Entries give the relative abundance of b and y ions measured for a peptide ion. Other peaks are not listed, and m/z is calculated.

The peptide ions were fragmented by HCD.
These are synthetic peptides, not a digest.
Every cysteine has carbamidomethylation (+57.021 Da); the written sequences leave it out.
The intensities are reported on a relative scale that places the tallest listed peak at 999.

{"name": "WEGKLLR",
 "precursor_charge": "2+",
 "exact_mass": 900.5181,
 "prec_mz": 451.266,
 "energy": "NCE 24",
 "peakList": [[175.119, 69, "y1"], [288.203, 42, "y2"], [293.705, 50, "y5^2"], [316.129, 274, "b2"], [358.227, 72, "y6^2"], [373.151, 18, "b3"], [401.287, 135, "y3"], [501.246, 12, "b4"], [529.382, 40, "y4"], [586.404, 999, "y5"], [614.330, 12, "b5"], [715.446, 345, "y6"]]}

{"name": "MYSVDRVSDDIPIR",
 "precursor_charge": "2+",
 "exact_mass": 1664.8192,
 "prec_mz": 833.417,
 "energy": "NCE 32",
 "peakList": [[175.119, 235, "y1"], [295.111, 70, "b2"], [382.143, 51, "b3"], [385.256, 139, "y3"], [498.340, 999, "y4"], [535.801, 360, "y9^2"], [613.367, 283, "y5"], [686.365, 37, "y12^2"], [752.340, 51, "b6"], [815.426, 123, "y7"], [914.494, 59, "y8"], [1053.467, 323, "b9"], [1168.494, 917, "b10"], [1281.578, 136, "b11"]]}

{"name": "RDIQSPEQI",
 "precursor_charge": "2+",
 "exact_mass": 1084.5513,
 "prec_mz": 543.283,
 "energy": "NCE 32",
 "peakList": [[132.102, 137, "y1"], [257.143, 34, "b4^2"], [260.160, 131, "y2"], [272.135, 54, "b2"], [300.659, 26, "b5^2"], [349.185, 27, "b6^2"], [385.219, 74, "b3"], [389.203, 10, "y3"], [413.706, 46, "b7^2"], [477.736, 9, "b8^2"], [486.256, 89, "y4"], [513.278, 440, "b4"], [600.310, 999, "b5"], [697.363, 19, "b6"], [826.405, 785, "b7"], [954.464, 289, "b8"]]}

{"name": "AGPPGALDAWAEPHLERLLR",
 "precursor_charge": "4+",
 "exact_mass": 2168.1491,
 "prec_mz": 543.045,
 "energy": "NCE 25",
 "peakList": [[129.066, 42, "b2"], [226.119, 95, "b3"], [323.171, 50, "b4"], [345.214, 65, "y8^3"], [380.193, 21, "b5"], [411.907, 70, "y10^3"], [451.230, 43, "b6"], [473.933, 111, "y11^3"], [497.612, 35, "y12^3"], [517.317, 435, "y8^2"], [535.955, 18, "y13^3"], [564.314, 34, "b7"], [573.649, 23, "y14^3"], [581.838, 234, "y9^2"], [616.336, 39, "y16^3"], [617.357, 643, "y10^2"], [648.687, 999, "y17^3"], [679.341, 50, "b8"], [681.037, 196, "y18^3"], [700.045, 36, "y19^3"], [710.396, 225, "y11^2"], [745.915, 111, "y12^2"], [750.378, 85, "b9"], [803.428, 92, "y13^2"], [859.970, 21, "y14^2"], [924.000, 36, "y16^2"], [936.457, 22, "b10"], [972.526, 17, "y17^2"]]}

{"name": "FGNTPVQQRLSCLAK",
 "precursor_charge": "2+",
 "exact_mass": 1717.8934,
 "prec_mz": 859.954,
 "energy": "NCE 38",
 "peakList": [[147.113, 519, "y1"], [205.097, 261, "b2"], [218.150, 248, "y2"], [319.140, 213, "b3"], [420.188, 142, "b4"], [650.364, 226, "y11^2"], [700.888, 138, "y12^2"], [975.540, 163, "y8"], [1103.599, 224, "y9"], [1299.720, 999, "y11"], [1400.768, 139, "y12"]]}